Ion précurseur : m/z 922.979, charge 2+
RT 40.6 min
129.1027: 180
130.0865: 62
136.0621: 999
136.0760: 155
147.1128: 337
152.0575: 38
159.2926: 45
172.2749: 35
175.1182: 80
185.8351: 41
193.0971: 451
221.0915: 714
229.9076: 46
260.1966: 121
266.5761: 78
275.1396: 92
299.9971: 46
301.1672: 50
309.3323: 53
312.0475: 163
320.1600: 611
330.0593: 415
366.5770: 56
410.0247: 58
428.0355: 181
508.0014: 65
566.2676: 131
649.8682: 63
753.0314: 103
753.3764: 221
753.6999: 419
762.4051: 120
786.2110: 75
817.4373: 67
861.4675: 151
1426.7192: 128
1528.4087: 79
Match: GYVVTNNHVVDNATTIK
Match probability: 90%
Lower-ranked matches: -
Modifications: none; Molecular formula: C80H129N23O27; Theoretical neutral mass: 1843.9428 Da; Intensity explained: 45%; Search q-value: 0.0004
Explained peaks: 129.1027 [y1-H2O+]; 130.0865 [y1-NH3+]; 136.0760 [imm(Y)]; 147.1128 [y1+]; 193.0971 [a2+]; 221.0915 [b2+]; 260.1966 [y2+]; 320.1600 [b3+]; 762.4051 [y7+]; 861.4675 [y8+]; 1426.7192 [y13+]

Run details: Proteins were digested with trypsin.